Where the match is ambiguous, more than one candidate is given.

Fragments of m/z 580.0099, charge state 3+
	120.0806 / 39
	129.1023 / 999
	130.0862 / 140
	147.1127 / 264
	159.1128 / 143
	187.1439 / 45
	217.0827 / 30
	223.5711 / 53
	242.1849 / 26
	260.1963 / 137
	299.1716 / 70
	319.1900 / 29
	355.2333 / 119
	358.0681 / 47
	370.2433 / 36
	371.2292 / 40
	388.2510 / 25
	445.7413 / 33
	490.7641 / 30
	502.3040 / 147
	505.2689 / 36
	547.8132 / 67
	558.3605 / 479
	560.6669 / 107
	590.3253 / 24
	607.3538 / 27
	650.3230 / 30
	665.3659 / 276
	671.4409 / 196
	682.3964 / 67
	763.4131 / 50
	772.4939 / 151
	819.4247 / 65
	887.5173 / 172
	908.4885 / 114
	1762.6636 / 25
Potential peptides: not identified

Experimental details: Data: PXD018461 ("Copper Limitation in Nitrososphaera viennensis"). The biological source of the sample is Nitrososphaera viennensis EN76. Digestion enzyme: trypsin. For these measurements the instrument was Q Exactive Plus. The software merged each recognised isotope cluster into one peak at charge 1.